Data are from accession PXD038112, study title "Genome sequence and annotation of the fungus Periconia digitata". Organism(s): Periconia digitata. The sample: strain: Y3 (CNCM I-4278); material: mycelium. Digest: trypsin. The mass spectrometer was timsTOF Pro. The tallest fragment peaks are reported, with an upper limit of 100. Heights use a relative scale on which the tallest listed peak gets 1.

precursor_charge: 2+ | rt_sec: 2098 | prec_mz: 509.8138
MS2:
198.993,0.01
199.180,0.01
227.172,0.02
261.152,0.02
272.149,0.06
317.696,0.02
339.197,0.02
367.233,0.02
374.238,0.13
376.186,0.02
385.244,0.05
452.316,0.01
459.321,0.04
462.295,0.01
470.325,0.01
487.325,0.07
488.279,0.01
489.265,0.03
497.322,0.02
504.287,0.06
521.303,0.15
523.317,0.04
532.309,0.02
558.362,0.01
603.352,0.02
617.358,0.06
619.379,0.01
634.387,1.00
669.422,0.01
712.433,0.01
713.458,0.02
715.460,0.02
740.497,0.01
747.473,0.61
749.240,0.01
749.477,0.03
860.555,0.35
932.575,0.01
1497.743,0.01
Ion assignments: y2 (261.152), y3 (374.238), y4 (521.303), y5 (634.387), y5^2 (317.696), y6 (747.473), y7 (860.555), b4 (385.244), y4-NH3 (504.287), y5-NH3 (617.358), b4-H2O (367.233), int. LI-CO (199.180), int. LI (227.172), int. LILF (487.325)
ID: SALILFLNK
Match confidence: 99%
PTMs: none
Chemical formula: C49H83N11O12
From protein: Guanine nucleotide-binding protein alpha-2 subunit (PDIGIT_LOCUS5433, A0A9W4UAD6)
Residues: 266-274
Observed mass: 1017.613 Da
Order not shown by the fragments: S1-A2, N8-K9